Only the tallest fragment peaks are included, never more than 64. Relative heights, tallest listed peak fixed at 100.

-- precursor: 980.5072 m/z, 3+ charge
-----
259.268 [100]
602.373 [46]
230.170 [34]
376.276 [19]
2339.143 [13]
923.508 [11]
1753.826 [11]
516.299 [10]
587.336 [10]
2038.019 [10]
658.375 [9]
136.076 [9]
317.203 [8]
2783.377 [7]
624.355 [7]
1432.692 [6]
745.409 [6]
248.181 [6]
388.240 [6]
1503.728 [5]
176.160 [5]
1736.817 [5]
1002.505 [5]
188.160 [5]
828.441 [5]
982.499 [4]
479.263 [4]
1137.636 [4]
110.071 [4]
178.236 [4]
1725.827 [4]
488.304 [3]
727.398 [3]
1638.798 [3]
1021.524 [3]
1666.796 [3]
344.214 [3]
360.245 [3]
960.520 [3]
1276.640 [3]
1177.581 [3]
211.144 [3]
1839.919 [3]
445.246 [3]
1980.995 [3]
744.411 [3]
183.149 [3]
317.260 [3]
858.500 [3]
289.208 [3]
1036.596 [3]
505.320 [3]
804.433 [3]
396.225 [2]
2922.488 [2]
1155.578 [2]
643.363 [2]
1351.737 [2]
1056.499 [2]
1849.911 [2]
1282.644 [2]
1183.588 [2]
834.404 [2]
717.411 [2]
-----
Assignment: unidentified

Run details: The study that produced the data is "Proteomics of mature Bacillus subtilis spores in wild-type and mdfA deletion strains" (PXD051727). The sample was obtained from Bacillus subtilis PY79. Sample details: strain: PY79; material: mature spores; extract: high pH reversed-phase peptide fraction; fraction: 4. Peptides were produced with trypsin as the protease. Instrument for these spectra: Orbitrap Fusion.